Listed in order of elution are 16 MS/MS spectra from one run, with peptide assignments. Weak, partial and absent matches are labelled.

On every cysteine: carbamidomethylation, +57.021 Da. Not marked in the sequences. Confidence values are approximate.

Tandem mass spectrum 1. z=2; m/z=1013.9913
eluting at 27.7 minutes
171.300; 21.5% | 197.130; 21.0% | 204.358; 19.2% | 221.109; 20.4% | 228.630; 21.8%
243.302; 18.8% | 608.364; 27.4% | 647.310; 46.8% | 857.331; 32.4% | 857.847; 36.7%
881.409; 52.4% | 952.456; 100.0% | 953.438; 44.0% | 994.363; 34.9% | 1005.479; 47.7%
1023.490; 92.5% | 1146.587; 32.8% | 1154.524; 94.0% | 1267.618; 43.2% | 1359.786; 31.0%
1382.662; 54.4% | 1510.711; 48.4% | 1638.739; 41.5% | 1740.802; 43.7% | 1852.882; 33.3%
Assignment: GTKTEQNLMAAYAGESQAR selected as M+1
Confidence in the match: 85%
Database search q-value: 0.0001 | Species: Anaerostipes caccae
Assignments:
- y6, 647.31
- y8, 881.41
- y9, 952.46
- y10, 1023.49
- y11, 1154.52
- y12, 1267.62
- y15, 1638.74
- y10-H2O, 1005.48

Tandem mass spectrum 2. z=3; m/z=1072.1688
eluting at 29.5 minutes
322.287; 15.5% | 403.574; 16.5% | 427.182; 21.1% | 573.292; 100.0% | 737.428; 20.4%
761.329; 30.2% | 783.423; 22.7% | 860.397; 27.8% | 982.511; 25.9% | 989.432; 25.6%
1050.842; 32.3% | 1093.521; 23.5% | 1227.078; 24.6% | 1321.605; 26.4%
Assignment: MIYSHEVEQM[Oxidation]CTVAQGVNHGAAPIPEEAK selected as M+2
Confidence in the match: 40%
Runners-up: MIYSHEVEQMCTVAQGVNH[Oxidation]GAAPIPEEAK selected as M+2 (10%); MIYSHEVEQM[Oxidation]CTVAQGVN[Deamidated]HGAAPIPEEAK selected as M+1 (5%)
Assignments (first sequence):
- y5, 573.29
- y7, 783.42
- y10, 982.51
- b6, 761.33
- b7, 860.40
- b8, 989.43
- PEEA internal, 427.18

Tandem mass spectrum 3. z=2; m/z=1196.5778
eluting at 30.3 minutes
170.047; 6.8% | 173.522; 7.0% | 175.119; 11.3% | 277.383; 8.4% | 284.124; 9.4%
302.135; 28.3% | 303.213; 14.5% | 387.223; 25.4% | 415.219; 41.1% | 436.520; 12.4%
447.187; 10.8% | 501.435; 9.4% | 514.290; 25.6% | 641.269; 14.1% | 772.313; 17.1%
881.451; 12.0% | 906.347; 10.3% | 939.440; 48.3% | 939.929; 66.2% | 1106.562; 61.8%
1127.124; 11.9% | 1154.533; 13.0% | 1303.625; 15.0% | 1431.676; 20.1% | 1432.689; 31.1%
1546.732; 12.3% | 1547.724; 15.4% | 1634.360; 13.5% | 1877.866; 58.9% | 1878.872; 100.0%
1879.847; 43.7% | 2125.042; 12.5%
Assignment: VSDLVPYADGHMPQGSAAYEKR selected as M+1
Confidence in the match: 90%
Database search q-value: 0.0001 | Species: Anaerostipes caccae
Assignments:
- y1, 175.12
- y2, 303.21
- y8, 881.45
- y10, 1106.56
- y13, 1431.68
- y14, 1546.73
- y17, 1877.87
- y17 2+, 939.44
- b3, 302.14
- b4, 415.22
- b5, 514.29
- b11, 1154.53
- b3-H2O, 284.12
- a4, 387.22
- PYAD internal, 447.19
- PYADGH internal, 641.27
- y13 isotope, 1432.69
- y14 isotope, 1547.72
- y17 isotope, 1878.87

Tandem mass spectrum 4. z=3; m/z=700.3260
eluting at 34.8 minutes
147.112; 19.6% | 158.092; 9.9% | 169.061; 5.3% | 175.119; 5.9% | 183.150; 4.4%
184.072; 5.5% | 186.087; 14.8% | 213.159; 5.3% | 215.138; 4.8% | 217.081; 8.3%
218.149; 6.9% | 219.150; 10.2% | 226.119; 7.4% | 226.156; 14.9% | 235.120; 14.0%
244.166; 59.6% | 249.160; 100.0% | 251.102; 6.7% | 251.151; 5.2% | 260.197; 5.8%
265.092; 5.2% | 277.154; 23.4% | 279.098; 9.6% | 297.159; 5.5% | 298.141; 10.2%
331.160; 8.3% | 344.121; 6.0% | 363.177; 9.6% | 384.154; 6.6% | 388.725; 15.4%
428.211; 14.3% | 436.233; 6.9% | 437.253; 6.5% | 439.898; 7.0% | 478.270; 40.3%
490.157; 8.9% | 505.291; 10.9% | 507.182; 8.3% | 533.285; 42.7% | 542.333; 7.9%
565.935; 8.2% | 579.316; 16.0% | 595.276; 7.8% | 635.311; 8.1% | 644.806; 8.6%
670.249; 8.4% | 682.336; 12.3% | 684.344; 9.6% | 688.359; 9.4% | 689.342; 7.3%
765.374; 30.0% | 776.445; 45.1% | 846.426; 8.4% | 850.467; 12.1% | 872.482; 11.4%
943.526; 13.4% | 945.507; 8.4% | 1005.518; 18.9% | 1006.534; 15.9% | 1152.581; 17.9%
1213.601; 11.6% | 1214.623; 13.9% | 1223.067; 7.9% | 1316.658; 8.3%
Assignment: YIYDN[Deamidated]NYFNDPHQGIPK
Confidence in the match: 35%
Runners-up: YIYDNN[Deamidated]YFNDPHQGIPK (30%); YIYDNNYFNDPHQGIPK selected as M+1 (25%)
Either deamidation, or the instrument picked a heavier isotope.
Species: Anaerostipes caccae
Assignments (first sequence):
- y1, 147.11
- y2, 244.17
- y5, 542.33
- y7, 776.45
- y7 2+, 388.73
- y9, 1005.52
- y10, 1152.58
- b2, 277.15
- y2-H2O, 226.16
- a2, 249.16
- PHQ internal, 363.18
- HQGI internal, 436.23
- PHQGI internal, 533.29

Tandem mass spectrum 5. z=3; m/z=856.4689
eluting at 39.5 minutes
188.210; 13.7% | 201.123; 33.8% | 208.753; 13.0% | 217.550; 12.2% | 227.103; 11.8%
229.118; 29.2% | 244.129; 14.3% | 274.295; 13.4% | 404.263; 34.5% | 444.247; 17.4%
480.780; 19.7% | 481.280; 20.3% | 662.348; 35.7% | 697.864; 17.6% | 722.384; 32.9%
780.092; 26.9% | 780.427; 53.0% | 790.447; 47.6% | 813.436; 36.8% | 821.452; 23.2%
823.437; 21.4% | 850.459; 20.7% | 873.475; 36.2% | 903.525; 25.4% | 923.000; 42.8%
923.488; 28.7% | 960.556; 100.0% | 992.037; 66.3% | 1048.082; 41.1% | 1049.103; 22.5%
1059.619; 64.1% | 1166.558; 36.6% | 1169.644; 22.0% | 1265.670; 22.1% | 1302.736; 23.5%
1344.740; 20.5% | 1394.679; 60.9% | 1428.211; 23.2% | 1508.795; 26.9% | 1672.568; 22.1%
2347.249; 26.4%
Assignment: VESGVLHVSEEVEIVGIKEETRK selected as M+1
Confidence in the match: 99%
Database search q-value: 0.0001 | Species: Anaerostipes caccae
Assignments:
- y3, 404.26
- y5, 662.35
- y6, 790.45
- y7, 903.53
- y8, 960.56
- y8 2+, 480.78
- y9, 1059.62
- y15 2+, 873.48
- y16 2+, 923.00
- y18 2+, 1048.08
- y21 2+, 1169.64
- y21 3+, 780.09
- b2, 229.12
- b7, 722.38
- b8, 821.45
- b11, 1166.56
- b13, 1394.68
- b16-H2O 2+, 823.44
- a2, 201.12
- parent-NH3 3+, 850.46
- SGV internal, 244.13
- y8 2+ isotope, 481.28
- y21 3+ isotope, 780.43

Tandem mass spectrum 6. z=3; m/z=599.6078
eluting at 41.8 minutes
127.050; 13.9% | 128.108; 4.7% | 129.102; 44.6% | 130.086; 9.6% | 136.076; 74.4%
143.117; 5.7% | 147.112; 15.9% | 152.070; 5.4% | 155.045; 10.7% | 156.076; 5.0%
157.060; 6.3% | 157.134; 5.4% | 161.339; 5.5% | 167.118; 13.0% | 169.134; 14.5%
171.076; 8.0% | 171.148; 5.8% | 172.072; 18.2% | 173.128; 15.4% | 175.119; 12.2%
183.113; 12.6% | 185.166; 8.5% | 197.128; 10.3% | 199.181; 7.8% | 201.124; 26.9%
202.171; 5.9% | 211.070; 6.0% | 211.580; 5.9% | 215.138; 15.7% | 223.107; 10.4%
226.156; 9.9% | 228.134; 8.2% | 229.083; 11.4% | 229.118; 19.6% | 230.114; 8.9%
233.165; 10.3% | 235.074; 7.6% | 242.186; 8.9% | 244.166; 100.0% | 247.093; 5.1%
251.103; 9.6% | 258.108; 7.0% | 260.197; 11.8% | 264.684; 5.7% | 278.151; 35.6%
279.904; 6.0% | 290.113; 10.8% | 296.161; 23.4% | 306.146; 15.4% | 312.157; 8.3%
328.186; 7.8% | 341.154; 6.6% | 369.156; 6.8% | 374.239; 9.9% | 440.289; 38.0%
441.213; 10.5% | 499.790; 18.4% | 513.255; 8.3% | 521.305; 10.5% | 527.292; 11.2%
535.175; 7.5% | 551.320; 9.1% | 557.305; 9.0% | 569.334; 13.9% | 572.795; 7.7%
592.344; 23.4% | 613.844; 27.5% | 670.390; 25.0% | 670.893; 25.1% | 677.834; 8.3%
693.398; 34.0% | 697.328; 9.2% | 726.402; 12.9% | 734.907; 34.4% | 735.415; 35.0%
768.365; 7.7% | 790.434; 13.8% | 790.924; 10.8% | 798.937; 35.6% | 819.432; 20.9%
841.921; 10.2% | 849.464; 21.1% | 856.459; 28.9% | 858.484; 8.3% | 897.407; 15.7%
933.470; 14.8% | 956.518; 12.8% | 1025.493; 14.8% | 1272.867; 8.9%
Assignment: GNYSM[Oxidation]FFNSYEPVPK selected as M+1
Confidence in the match: 99%
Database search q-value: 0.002 | Species: Anaerostipes caccae
Assignments:
- y1, 147.11
- y2, 244.17
- y4, 440.29
- y5, 569.33
- y7, 819.43
- y8, 933.47
- b2, 172.07
- y1-H2O, 129.10
- y1-NH3, 130.09
- y2-H2O, 226.16
- y5-H2O, 551.32
- b2-NH3, 155.05
- immonium Y, 136.08

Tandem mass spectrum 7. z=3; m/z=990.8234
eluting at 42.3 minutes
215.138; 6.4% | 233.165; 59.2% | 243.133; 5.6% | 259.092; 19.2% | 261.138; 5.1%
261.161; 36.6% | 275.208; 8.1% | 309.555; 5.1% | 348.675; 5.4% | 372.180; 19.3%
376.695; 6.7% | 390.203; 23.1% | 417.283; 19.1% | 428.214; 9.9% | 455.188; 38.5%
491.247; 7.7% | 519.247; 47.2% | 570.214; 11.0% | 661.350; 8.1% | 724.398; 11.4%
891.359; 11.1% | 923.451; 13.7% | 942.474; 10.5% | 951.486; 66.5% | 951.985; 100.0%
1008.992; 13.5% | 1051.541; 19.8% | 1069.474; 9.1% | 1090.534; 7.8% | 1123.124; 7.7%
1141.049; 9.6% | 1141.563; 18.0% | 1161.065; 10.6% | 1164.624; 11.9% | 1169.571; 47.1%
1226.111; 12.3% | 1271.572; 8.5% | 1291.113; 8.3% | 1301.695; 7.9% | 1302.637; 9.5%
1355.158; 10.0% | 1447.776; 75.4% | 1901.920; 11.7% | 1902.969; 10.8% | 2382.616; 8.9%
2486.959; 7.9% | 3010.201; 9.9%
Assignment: FIEEIGTYDPNQDPSVIKFDEDAAKK selected as M+1
Confidence in the match: 99%
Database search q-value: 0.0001 | Species: Anaerostipes caccae
Assignments:
- y2, 275.21
- y4, 417.28
- y6, 661.35
- y8, 923.45
- y9, 1051.54
- y10, 1164.62
- y13, 1447.78
- y13 2+, 724.40
- y17 2+, 951.49
- y18 2+, 1008.99
- y19 2+, 1090.53
- y20 2+, 1141.05
- y21 2+, 1169.57
- y22 2+, 1226.11
- y24 2+, 1355.16
- b2, 261.16
- b3, 390.20
- b4, 519.25
- y17-H2O 2+, 942.47
- y21-NH3 2+, 1161.07
- a2, 233.17
- a4, 491.25
- IE-CO internal, 215.14
- IE internal, 243.13
- EE internal, 259.09
- IEE internal, 372.18
- DPNQ internal, 455.19
- y17 2+ isotope, 951.99

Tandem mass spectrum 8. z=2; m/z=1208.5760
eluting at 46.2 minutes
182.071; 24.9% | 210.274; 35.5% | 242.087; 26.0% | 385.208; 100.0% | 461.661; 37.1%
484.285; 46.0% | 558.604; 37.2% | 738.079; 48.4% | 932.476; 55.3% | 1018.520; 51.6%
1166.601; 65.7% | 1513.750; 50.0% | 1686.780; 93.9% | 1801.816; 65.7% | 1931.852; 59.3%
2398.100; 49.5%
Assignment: ELAAVMDGN[Deamidated]GYQFSSANSINIGR selected as M+1
Confidence in the match: 60%
Assignments:
- y10, 1018.52
- y14, 1513.75
- y18, 1931.85
- b4, 385.21
- b5, 484.29

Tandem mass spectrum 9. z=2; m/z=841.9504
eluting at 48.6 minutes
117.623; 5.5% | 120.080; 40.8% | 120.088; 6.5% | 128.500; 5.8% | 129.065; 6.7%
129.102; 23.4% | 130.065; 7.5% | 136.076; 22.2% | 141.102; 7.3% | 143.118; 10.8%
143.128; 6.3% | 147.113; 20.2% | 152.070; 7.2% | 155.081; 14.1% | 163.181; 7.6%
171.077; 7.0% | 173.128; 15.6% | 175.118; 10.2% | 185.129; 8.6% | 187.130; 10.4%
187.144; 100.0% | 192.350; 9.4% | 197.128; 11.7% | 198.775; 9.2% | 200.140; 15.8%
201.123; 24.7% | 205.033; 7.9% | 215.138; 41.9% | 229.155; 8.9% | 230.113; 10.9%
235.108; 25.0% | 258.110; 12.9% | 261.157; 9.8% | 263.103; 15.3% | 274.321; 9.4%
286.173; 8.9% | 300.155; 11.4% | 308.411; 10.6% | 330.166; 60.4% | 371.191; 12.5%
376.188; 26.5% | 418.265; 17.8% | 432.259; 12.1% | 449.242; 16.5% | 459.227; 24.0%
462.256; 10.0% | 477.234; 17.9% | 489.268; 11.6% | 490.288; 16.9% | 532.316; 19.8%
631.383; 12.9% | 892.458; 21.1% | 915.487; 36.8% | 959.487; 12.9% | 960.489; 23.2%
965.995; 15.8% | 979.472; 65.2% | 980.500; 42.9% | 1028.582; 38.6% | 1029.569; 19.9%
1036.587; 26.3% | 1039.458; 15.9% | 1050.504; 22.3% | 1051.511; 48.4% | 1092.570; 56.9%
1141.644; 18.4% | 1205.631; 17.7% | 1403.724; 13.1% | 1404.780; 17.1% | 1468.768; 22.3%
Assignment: TIDFLLSNM[Oxidation]VNSAIK selected as M+1
Confidence in the match: 99%
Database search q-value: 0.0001 | Species: Anaerostipes caccae
Assignments:
- y1, 147.11
- y4, 418.27
- y6, 631.38
- y8, 892.46
- y10, 1092.57
- b2, 215.14
- b3, 330.17
- b4, 477.23
- b9, 1051.51
- y1-H2O, 129.10
- y9-CH4SO, 915.49
- b2-H2O, 197.13
- b4-H2O, 459.23
- a2, 187.14
- a4, 449.24
- LS-CO internal, 173.13
- AI internal, 185.13
- LS internal, 201.12
- DF-CO internal, 235.11
- FL internal, 261.16
- DF internal, 263.10
- IDF internal, 376.19
- IDFL internal, 489.27
- immonium F, 120.08

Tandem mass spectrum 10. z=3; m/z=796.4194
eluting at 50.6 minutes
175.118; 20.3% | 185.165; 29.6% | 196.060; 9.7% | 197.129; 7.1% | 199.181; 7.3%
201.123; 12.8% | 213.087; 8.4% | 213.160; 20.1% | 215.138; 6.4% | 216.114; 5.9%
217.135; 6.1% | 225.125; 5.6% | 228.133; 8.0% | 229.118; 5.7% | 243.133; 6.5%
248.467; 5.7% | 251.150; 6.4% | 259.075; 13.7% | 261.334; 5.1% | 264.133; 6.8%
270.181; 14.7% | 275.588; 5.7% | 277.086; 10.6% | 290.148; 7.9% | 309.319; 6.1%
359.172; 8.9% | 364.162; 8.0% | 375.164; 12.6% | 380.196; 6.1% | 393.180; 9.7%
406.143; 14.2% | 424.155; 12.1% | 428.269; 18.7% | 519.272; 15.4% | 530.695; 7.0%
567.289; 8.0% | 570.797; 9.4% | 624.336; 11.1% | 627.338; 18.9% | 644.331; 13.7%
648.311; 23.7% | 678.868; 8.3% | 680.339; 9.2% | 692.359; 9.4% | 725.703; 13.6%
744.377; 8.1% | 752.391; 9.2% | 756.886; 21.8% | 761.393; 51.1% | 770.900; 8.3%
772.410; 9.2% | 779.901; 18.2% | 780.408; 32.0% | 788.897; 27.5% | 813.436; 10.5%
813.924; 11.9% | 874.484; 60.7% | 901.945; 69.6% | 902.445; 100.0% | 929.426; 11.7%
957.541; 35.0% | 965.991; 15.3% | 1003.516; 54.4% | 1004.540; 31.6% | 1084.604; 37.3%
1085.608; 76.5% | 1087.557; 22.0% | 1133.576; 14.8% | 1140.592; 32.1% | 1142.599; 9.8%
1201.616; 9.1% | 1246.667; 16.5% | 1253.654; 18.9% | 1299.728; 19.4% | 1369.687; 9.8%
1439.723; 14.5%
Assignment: VLGWKPEHADLHEIIESAWR selected as M+1
Confidence in the match: 99%
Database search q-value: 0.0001 | Species: Anaerostipes caccae
Assignments:
- y1, 175.12
- y4, 519.27
- y5, 648.31
- y6, 761.39
- y7, 874.48
- y8, 1003.52
- y9, 1140.59
- y9 2+, 570.80
- y10, 1253.65
- y10 2+, 627.34
- y12, 1439.72
- y13 2+, 788.90
- y15 2+, 901.95
- y16 2+, 965.99
- y18 2+, 1087.56
- b2, 213.16
- b3, 270.18
- b10, 1133.58
- b10 2+, 567.29
- b11, 1246.67
- b12 2+, 692.36
- b13 2+, 756.89
- b14 2+, 813.44
- y6-NH3, 744.38
- y13-H2O 2+, 779.90
- a2, 185.17
- DL-CO internal, 201.12
- EI-CO internal, 215.14
- EI-H2O internal, 225.13
- DL internal, 229.12
- EI internal, 243.13
- LH internal, 251.15
- PEH internal, 364.16
- LHE internal, 380.20
- y13-H2O 2+ isotope, 780.41
- y15 2+ isotope, 902.45

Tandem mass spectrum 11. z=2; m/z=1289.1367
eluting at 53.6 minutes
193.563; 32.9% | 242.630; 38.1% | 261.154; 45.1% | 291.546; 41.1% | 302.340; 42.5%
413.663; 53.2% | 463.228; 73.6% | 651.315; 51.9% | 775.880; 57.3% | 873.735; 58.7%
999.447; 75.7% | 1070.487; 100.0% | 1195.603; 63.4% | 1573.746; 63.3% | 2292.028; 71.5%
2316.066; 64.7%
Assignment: TSPHLDGQYAAFGQVIEGMDVVNK selected as M+1
Confidence in the match: 50%
Assignments:
- y2, 261.15
- b6, 651.32
- b9, 999.45
- b10, 1070.49
- b22, 2316.07
- PHLD internal, 463.23

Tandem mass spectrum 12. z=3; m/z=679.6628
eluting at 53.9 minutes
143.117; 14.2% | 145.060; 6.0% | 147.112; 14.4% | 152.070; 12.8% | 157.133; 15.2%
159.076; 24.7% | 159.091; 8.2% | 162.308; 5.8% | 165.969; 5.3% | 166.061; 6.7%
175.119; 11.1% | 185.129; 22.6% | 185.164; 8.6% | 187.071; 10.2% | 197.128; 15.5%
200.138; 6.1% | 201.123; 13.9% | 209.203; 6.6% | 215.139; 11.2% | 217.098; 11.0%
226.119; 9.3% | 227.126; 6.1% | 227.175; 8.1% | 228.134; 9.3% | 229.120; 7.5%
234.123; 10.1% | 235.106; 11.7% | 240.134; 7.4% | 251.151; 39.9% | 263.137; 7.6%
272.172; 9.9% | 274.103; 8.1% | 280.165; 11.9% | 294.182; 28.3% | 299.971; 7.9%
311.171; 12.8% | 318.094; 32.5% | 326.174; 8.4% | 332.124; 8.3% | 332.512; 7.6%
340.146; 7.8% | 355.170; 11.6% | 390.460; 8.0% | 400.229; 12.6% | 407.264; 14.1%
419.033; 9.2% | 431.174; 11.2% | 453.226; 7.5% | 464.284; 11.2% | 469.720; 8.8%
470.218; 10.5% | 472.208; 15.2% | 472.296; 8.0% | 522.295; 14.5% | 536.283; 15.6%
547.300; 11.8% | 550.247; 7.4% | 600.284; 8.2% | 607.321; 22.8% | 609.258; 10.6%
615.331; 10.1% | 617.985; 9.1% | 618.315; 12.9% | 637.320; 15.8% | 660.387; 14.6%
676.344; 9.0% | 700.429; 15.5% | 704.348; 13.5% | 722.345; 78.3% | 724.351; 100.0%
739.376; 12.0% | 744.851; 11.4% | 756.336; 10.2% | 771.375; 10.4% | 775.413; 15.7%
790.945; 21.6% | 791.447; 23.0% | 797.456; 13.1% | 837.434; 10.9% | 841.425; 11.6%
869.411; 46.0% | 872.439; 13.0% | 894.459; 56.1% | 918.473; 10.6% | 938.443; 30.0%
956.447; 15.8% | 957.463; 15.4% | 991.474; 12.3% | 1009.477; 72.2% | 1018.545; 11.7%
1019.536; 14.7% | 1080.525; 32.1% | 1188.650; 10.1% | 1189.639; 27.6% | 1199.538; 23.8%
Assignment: LHN[Deamidated]GLADFSADGISDDLFK selected as M+1
Confidence in the match: 90%
Species: Anaerostipes caccae
Assignments:
- y1, 147.11
- y2, 294.18
- y3, 407.26
- y4, 522.30
- y5, 637.32
- y6, 724.35
- y7, 837.43
- y8, 894.46
- y9, 1009.48
- y10, 1080.53
- b2, 251.15
- b5, 536.28
- b6, 607.32
- b7, 722.35
- b8, 869.41
- b9, 956.45
- b12, 1199.54
- y9-H2O, 991.47
- b9-H2O, 938.44
- b9-H2O 2+, 469.72
- b9-NH3 2+, 470.22
- a8, 841.43
- LA-CO internal, 157.13
- SA internal, 159.08
- LA internal, 185.13
- AD internal, 187.07
- IS internal, 201.12
- FS-H2O internal, 217.10
- DL internal, 229.12
- FS internal, 235.11
- SAD internal, 274.10
- SDD internal, 318.09
- ISDD internal, 431.17

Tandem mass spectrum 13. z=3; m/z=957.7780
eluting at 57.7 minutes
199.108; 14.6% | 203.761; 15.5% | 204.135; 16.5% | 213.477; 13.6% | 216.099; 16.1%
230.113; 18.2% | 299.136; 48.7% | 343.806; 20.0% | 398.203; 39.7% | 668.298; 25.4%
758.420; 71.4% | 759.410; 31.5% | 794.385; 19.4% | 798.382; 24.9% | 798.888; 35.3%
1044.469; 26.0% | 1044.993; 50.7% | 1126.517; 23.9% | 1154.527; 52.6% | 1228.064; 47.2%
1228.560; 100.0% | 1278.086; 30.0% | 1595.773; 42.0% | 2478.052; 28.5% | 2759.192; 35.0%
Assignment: SGATVFGYYVDDPERFGIVEFDSDGK selected as M+1
Confidence in the match: 90%
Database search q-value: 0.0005 | Species: Anaerostipes caccae
Assignments:
- y2, 204.14
- y6, 668.30
- y14, 1595.77
- y14 2+, 798.38
- y20 2+, 1154.53
- y21 2+, 1228.06
- b3, 216.10
- b4-H2O, 299.14
- b5-H2O, 398.20
- GAT internal, 230.11
- y14 2+ isotope, 798.89
- y21 2+ isotope, 1228.56

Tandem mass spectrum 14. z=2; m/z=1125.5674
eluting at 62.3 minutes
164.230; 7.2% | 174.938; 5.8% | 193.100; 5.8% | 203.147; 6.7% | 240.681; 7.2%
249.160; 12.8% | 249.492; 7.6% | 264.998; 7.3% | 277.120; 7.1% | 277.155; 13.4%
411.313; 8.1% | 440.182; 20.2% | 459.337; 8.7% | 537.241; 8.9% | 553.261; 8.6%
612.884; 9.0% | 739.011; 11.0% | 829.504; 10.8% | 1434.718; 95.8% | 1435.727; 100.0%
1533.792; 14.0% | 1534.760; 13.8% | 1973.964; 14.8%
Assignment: YIFEYVPNLYSVTEENLR selected as M+1
Confidence in the match: 60%
Assignments:
- y12, 1434.72
- y13, 1533.79
- b2, 277.16
- b4, 553.26
- a2, 249.16
- FEY internal, 440.18
- y12 isotope, 1435.73

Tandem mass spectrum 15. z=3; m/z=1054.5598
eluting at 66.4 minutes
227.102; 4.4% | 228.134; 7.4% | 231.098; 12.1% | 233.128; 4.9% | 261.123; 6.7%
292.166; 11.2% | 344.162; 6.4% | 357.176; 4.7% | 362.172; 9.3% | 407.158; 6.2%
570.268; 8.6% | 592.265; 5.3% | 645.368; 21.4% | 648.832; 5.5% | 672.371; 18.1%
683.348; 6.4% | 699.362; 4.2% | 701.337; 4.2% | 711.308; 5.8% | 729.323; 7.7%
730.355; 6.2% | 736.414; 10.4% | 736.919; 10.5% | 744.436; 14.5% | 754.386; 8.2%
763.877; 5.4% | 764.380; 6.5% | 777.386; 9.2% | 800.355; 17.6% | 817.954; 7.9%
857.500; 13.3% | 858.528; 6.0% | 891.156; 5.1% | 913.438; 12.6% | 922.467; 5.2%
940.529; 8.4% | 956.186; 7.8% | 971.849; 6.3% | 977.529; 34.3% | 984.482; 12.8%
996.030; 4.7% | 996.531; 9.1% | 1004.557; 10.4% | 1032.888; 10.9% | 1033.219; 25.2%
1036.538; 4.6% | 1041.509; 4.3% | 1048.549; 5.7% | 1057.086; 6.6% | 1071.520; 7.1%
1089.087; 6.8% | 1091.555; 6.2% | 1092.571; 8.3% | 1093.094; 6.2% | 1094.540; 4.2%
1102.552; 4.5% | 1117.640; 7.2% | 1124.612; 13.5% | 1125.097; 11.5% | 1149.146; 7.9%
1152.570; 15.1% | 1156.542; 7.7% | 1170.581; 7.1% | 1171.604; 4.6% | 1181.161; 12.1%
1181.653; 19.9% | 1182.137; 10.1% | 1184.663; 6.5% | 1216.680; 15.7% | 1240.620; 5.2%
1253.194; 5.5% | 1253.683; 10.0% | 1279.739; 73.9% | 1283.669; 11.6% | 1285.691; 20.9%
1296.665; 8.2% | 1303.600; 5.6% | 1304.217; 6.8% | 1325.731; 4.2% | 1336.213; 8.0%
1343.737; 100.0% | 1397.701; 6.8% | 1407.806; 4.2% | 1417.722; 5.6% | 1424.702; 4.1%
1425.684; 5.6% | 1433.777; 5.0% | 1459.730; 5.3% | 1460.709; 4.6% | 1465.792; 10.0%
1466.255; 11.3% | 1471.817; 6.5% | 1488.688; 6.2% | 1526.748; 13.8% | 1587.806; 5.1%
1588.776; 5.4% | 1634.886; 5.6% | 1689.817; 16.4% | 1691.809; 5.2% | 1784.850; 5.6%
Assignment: TEPYTHALASVINEYKPEIM[Oxidation]LVGATAIGR selected as M+1
Confidence in the match: 99%
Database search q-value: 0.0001 | Species: Anaerostipes caccae
Assignments:
- y7, 645.37
- y8, 744.44
- y10, 1004.56
- y11, 1117.64
- y13, 1343.74
- y13 2+, 672.37
- y14, 1471.82
- y14 2+, 736.41
- y15, 1634.89
- y15 2+, 817.95
- y18 2+, 996.03
- y20 2+, 1089.09
- y21 2+, 1124.61
- y22 2+, 1181.16
- y23 2+, 1216.68
- y27 2+, 1465.79
- b2, 231.10
- b5, 592.27
- b6, 729.32
- b7, 800.36
- b8, 913.44
- b9, 984.48
- b10, 1071.52
- b11, 1170.58
- b12, 1283.67
- b13, 1397.70
- b13 2+, 699.36
- b14, 1526.75
- b14 2+, 763.88
- b15, 1689.82
- b20 2+, 1152.57
- y13-CH4SO, 1279.74
- y13-H2O, 1325.73
- y20-CH4SO 2+, 1057.09
- y22-CH4SO 2+, 1149.15
- y23-CH4SO 2+, 1184.66
- y27-CH4SO 2+, 1433.78
- b6-H2O, 711.31
- parent-CH4SO 3+, 1032.89
- parent-NH3 3+, 1048.55
- EP internal, 227.10
- IN internal, 228.13
- PY-CO internal, 233.13
- PY internal, 261.12
- YK internal, 292.17
- PYT-H2O internal, 344.16
- INE internal, 357.18
- PYT internal, 362.17
- NEY internal, 407.16
- PYTHA internal, 570.27
- PYTHAL internal, 683.35
- y14 2+ isotope, 736.92
- b14 2+ isotope, 764.38
- y18 2+ isotope, 996.53
- parent-CH4SO 3+ isotope, 1033.22
- y22 2+ isotope, 1181.65

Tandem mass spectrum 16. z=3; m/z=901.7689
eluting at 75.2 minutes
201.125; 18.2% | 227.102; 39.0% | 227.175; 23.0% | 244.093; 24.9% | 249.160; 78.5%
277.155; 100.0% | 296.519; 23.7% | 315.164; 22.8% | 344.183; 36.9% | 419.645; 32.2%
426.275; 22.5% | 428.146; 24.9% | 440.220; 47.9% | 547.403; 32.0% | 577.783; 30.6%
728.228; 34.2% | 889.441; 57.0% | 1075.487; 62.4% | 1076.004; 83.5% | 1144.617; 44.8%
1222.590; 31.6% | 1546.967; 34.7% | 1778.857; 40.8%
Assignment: LYYLGGEEPEEFMHQIASYLNAK selected as M+1
Confidence in the match: 60%
Assignments:
- y10, 1144.62
- y15 2+, 889.44
- y19 2+, 1075.49
- b2, 277.16
- b3, 440.22
- y2-NH3, 201.13
- y3-NH3, 315.16
- a2, 249.16
- EP internal, 227.10
- GGE internal, 244.09

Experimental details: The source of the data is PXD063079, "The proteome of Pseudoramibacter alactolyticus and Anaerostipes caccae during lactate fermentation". Organisms in this study: Anaerostipes caccae and Pseudoramibacter alactolyticus. Experimental condition: material: cells; time: mid-exponential phase. Protease used: trypsin. Peptides were fragmented with HCD and the spectra were recorded on Q Exactive.